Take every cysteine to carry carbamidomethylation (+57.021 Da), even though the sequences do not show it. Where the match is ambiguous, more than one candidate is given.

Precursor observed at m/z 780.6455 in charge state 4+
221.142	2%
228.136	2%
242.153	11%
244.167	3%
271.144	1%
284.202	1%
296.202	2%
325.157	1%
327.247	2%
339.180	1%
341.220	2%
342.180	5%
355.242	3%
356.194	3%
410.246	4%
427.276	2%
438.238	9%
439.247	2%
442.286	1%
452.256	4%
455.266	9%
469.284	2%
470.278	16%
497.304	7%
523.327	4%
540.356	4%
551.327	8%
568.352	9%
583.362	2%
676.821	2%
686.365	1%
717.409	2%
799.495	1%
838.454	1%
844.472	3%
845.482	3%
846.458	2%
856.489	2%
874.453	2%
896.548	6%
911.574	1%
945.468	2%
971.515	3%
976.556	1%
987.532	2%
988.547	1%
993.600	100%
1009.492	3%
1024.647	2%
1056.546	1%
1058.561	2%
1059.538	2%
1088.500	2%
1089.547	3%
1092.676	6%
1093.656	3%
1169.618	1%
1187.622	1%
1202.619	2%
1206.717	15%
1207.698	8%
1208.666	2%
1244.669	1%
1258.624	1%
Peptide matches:
1. ADIIHACDIVEDAAIAYGYNNIQMTLPK: 60%
2. another sequence or form: 40%
Ions assigned: 244.167 y2+ | 1009.492 b9+ | 1058.561 y9+ | 1088.500 b20++ | 717.409 y6+ | 221.142 y4-NH3++ | 676.821 b12++
Probable co-eluting peptide: GALINVPPPFLGLPR [z=2] - 242.153 b3+ | 469.284 b5+ | 568.352 b6+ | 799.495 y7+ | 896.548 y8+ | 993.600 y9+ | 1092.676 y10+ | 1206.717 y11+

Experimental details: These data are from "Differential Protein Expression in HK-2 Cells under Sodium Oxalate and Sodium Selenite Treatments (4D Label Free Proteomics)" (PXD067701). The material is from Homo sapiens. Digestion: trypsin. These are HCD spectra acquired on Q Exactive.